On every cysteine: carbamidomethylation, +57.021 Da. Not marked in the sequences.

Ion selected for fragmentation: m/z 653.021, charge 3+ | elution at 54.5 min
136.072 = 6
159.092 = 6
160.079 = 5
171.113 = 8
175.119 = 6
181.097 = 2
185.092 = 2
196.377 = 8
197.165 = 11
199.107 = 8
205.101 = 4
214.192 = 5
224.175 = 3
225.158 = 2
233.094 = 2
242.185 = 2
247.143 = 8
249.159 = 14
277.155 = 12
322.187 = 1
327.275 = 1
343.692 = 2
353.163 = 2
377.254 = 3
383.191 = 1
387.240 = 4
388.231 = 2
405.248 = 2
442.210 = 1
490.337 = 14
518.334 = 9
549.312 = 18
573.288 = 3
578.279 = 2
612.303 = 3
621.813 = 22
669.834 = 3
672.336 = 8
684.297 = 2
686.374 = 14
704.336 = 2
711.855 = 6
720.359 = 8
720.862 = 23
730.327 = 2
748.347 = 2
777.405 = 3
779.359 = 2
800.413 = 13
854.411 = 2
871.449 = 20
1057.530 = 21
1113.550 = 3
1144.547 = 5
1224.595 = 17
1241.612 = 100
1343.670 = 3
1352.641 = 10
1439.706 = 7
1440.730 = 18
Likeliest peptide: KIYIPTPSWANHGAVFR
P(correct): 0.99
PTMs: none
Molecular formula: C93H137N25O22
Calculated mass: 1956.0370 Da
Backbone bonds with an ion: 12 of 16
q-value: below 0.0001
Protein match: Aspartate aminotransferase (SMACR_08142, A0A8S8ZH96)
Taxon: Sordaria macrospora
Neutral mass: 1956.041 Da
Order not fixed by the main ion series: K1-I2, P5-T6, G13-V15
Fragment assignments: 175.119 [y1+ +R]; 322.187 [y2+ +F]; 549.312 [y5+ +GAV]; 686.374 [y6+ +H]; 343.692 [y6++]; 800.413 [y7+ +N]; 871.449 [y8+ +A]; 1057.530 [y9+ +W]; 1144.547 [y10+ +S]; 1241.612 [y11+ +P]; 1439.706 [y13+ +PT]; 720.359 [y13++]; 242.185 [b2+ +KI]; 405.248 [b3+ +Y]; 518.334 [b4+ +I]; 1224.595 [y11-NH3+]; 612.303 [y11-H2O++]; 711.855 [y13-NH3++]; 224.175 [b2-H2O+]; 225.158 [b2-NH3+]; 387.240 [b3-H2O+]; 214.192 [a2+]; 377.254 [a3+]; 490.337 [a4+]; 171.113 [int(AV)]; 181.097 [int(PT-H2O)]; 185.092 [int(PS)]; 199.107 [int(PT)]; 247.143 [int(VF)]; 249.159 [int(IY-CO)]; 277.155 [int(IY)]; 383.191 [int(PTPS)]; 442.210 [int(PSWA)]; 159.092 [imm(W)]

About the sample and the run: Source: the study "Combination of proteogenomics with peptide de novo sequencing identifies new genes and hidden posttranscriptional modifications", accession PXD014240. Taxonomy: Sordaria macrospora. The sample: strain: R19027 (wild type); genotype: wild type; genome: PRJNA391581; material: mycelium; time: 7 days; medium: BMM liquid medium; method: trypsin digestion, pH 8. The protease used was trypsin.